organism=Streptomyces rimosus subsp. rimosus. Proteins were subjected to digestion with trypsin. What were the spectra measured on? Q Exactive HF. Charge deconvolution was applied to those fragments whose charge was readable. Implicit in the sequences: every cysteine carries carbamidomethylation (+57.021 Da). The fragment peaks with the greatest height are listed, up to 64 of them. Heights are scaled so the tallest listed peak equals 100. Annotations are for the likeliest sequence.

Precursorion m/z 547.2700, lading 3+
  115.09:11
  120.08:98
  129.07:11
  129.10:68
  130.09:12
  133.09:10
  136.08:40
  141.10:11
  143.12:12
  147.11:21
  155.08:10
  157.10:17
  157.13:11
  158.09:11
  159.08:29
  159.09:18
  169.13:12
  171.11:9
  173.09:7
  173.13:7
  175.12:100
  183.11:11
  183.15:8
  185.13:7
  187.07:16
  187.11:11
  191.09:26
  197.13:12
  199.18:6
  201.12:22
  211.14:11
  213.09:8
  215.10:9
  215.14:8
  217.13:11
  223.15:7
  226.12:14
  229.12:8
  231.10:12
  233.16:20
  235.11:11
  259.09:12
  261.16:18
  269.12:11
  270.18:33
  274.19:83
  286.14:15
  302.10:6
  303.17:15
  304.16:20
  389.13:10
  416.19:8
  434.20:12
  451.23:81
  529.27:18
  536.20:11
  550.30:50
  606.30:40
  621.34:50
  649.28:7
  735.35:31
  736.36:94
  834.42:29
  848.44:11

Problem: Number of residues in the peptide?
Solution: 15 residues long.

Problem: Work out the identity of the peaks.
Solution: y1+ +R at 175.12, y2+ +E at 304.16, y3+ +F at 451.23, y3++ at 226.12, y4+ +V at 550.30, y5+ +A at 621.34, y6+ +D at 736.36, b2+ +GV at 157.10, b3+ +I at 270.18, y1-NH3+ at 158.09, y3-NH3+ at 434.20, a2+ at 129.10, int(AV-CO) at 143.12, int(SA) at 159.08, int(AV) at 171.11, int(AD) at 187.07, int(DV-CO) at 187.11, int(DV) at 215.10, int(IF-CO) at 233.16, int(FS) at 235.11, int(IF) at 261.16, int(VDA) at 286.14, int(ADD) at 302.10, int(SADD) at 389.13, immonium F at 120.08

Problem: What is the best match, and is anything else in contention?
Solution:
1. GVIFSADDVDAVFER | firm, 99%

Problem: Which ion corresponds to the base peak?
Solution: Peak m/z 175.12 -> y1+: the last residue (R), charge 1+.

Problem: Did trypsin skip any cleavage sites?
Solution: None.